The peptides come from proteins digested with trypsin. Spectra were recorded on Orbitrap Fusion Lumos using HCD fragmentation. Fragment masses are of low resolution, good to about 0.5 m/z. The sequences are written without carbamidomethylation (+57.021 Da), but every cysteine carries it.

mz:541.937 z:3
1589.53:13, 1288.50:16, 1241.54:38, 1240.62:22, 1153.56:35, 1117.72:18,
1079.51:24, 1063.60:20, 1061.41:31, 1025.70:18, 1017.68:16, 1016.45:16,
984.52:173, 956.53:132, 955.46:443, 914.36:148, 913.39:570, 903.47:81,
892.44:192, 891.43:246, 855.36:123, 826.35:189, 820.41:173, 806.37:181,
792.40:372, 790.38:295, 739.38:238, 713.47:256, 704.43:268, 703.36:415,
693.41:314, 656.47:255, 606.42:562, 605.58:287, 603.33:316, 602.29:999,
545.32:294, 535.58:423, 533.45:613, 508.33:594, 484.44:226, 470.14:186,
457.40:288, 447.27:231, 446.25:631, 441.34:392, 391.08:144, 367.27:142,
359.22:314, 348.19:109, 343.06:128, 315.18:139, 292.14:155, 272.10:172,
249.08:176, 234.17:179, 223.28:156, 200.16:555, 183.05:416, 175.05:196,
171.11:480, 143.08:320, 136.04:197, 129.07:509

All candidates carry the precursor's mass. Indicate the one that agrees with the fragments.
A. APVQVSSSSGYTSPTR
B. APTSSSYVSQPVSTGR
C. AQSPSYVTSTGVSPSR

AQSPSYVTSTGVSPSR, listed as C.

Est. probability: 99%
Fragment ions: Imm-Y (136.04), y1 (175.05), b2-NH3 (183.05), b2 (200.16), y3 (359.22), b4-NH3 or b7^2 (367.27), y4 (446.25), y4 isotope (447.27), y5 (545.32), y6 (602.29), y6 isotope (603.33), y7 (703.36), y8 (790.38), y9 (891.43), b9-H2O (903.47), b11-H2O (1061.41), b11 (1079.51), y11 (1153.56), y12 (1240.62)